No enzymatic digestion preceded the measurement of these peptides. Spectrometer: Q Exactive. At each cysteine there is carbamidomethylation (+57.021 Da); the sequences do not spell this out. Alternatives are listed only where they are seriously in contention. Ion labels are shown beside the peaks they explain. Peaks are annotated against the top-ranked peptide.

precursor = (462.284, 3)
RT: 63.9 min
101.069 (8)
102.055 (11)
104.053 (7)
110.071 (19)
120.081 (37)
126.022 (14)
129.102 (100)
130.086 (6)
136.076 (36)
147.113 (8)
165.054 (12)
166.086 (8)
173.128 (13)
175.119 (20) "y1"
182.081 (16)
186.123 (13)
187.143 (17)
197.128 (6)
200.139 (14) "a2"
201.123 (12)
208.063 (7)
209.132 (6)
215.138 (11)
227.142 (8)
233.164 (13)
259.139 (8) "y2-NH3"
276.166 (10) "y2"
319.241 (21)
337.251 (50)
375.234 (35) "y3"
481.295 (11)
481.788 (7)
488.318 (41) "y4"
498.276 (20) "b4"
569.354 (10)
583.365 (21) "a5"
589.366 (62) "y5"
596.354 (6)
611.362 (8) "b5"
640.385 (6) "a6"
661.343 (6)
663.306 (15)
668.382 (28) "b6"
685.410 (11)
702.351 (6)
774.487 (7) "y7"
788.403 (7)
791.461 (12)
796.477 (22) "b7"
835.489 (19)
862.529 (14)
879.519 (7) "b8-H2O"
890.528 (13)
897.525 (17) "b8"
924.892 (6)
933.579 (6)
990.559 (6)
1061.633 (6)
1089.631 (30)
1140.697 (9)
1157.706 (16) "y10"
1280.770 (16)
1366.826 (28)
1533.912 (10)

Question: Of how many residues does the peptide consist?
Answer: The peptide is 12 residues long.

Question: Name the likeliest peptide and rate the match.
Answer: NIRNIGKTLVTR (0.99)

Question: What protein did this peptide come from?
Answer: Small ribosomal subunit protein eS1 (Rps3a, P97351), residues 40 to 51.